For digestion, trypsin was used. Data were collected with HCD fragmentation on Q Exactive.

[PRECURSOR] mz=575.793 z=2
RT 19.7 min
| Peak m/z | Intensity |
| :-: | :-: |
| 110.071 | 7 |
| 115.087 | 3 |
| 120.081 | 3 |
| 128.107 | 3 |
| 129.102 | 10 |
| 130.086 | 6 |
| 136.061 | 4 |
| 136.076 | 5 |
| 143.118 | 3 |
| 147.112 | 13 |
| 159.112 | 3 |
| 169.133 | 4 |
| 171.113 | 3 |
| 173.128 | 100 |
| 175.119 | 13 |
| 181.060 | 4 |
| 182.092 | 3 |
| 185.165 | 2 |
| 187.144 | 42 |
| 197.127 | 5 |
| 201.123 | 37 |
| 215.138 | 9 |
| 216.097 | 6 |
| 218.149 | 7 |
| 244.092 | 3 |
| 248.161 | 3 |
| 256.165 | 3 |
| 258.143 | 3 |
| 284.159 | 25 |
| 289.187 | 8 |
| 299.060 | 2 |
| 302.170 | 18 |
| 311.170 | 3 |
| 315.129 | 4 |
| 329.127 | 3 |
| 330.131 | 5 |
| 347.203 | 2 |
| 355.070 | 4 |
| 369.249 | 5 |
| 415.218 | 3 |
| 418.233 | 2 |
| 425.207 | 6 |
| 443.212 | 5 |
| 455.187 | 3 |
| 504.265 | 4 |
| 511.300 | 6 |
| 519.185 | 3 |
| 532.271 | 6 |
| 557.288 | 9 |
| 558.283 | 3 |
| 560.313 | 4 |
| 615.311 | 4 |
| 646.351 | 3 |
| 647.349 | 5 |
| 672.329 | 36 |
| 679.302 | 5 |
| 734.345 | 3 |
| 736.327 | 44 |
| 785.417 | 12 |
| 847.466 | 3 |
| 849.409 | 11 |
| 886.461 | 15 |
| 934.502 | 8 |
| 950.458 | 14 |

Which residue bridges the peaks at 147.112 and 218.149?
The separation is 71.037, consistent with alanine (A) at residue mass 71.037.

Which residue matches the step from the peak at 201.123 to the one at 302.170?
Peak-to-peak difference 101.047; matches threonine (T), residue mass 101.048.

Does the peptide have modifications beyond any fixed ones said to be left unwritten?
Yes. On the peptide: oxidation on M6.

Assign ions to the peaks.
147.112 [y1]; 218.149 [y2]; 289.187 [y3]; 418.233 [y4]; 532.271 [y5]; 679.302 [y6]; 736.327 [y7]; 849.409 [y8]; 425.207 [y8 2+]; 950.458 [y9]; 201.123 [b2]; 302.170 [b3]; 129.102 [y1-H2O]; 130.086 [y1-NH3]; 615.311 [y6-CH4SO]; 672.329 [y7-CH4SO]; 785.417 [y8-CH4SO]; 886.461 [y9-CH4SO]; 284.159 [b3-H2O]; 173.128 [a2]; 143.118 [internal LG-CO]; 171.113 [internal LG]; 187.144 [internal LT-CO]; 197.127 [internal LT-H2O]; 215.138 [internal LT]; 216.097 [internal NE-CO]; 244.092 [internal NE]; 315.129 [internal NEA]

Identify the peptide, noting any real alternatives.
{"SLTLGM[Oxidation]NEAAK": "high"}

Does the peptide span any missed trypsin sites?
None.